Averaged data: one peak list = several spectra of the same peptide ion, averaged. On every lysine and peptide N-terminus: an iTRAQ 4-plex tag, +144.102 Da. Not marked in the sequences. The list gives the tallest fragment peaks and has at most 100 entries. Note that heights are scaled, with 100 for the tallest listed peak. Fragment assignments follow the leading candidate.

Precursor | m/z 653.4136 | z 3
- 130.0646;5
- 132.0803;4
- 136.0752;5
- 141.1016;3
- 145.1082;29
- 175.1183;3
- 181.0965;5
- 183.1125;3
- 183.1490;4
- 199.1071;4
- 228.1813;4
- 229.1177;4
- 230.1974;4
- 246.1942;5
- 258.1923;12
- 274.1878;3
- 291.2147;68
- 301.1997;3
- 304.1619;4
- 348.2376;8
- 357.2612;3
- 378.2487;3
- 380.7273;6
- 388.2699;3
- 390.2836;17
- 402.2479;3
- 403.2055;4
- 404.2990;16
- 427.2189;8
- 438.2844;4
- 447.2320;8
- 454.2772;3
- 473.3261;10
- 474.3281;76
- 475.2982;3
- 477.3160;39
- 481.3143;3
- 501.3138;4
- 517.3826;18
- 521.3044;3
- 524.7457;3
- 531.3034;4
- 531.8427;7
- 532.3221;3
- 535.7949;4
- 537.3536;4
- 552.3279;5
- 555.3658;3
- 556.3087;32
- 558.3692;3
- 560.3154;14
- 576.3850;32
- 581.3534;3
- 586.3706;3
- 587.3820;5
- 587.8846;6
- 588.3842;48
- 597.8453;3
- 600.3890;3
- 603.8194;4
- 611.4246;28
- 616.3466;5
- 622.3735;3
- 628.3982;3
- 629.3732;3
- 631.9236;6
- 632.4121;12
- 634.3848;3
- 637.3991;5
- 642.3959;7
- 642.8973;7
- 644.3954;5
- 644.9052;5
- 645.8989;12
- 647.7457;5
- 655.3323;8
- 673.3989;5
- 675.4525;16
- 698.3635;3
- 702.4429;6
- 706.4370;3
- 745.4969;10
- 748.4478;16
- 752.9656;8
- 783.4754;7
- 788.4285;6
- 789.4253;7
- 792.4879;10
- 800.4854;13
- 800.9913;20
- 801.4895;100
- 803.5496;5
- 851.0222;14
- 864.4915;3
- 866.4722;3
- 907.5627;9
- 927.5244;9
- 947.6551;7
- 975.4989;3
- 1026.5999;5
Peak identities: 291.2147: y1 +K; 390.2836: y2 +V; 477.3160: y3 +S; 576.3850: y4 +V; 675.4525: y5 +V; 947.6551: y6 +K; 474.3281: y6^2; 531.8427: y7^2 +D; 588.3842: y8^2 +L; 645.8989: y9^2 +D; 702.4429: y10^2 +L; 752.9656: y11^2 +T; 801.4895: y12^2 +P; 851.0222: y13^2 +V; 258.1923: b1 +L; 357.2612: b2 +V; 555.3658: b4 +PT; 783.4754: b6 +LD; 642.3959: b9^2 +LDK; 274.1878: y1-NH3; 558.3692: y4-H2O; 792.4879: y12-H2O^2; 537.3536: b4-H2O; 230.1974: a1; 647.7457: p-NH3^3; 181.0965: int. PT-H2O; 199.1071: int. PT; 229.1177: int. LD; 427.2189: int. PTLD; 501.3138: int. LDK; 586.3706: int. DKVV; 600.3890: int. LDKV; 616.3466: int. DLDK; 655.3323: int. PTLDLD; 145.1082: tag ion; 642.8973: b9^2 isotope
Assignment: LVPTLDLDKVVSVK, almost certain, 99%
PTMs: only the fixed ones
Cleavages seen: 13 of 13

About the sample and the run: The sample was obtained from Plasmodium falciparum. The technique used to fragment the peptides was HCD.